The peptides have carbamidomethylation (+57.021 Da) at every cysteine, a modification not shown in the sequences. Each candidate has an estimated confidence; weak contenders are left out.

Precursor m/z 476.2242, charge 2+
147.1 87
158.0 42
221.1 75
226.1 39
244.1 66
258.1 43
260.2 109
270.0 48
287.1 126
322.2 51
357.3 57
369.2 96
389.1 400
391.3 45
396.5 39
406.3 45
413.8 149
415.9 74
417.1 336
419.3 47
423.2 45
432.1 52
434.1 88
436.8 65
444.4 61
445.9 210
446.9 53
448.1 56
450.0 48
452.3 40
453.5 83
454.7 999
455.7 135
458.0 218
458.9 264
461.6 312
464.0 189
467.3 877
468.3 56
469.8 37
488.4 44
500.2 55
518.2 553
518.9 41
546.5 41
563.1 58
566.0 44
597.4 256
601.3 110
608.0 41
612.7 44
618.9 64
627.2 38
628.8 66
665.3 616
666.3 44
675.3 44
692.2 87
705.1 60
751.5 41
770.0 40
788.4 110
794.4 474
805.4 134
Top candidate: [+43.0058]-NEFEEIK - 65%; alternatively something else - 35%
Annotation:
y1 +K	147.1
y2 +I	260.2
y3 +E	389.1
y4 +E	518.2
y5 +F	665.3
y6 +E	794.4
b1 +[+43.0058]-N	158.0
b2 +E	287.1
b3 +F	434.1
b4 +E	563.1
b5 +E	692.2
b6 +I	805.4
y4-H2O	500.2
b2-NH3	270.0
b3-NH3	417.1
b5-NH3	675.3
b6-NH3	788.4
precursor-H2O++	467.3
y5 M+1	666.3

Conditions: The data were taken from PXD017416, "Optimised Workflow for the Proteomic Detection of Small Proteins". This sample is of Bacillus subtilis subsp. subtilis str. 168 origin. Sample conditions: strain: 168 trp+; material: cells; extract: Lys-C digest; method: LTQ Orbitrap Elite, CID. The fragments were produced by CID. MS2 resolution: low (0.5 m/z tolerance).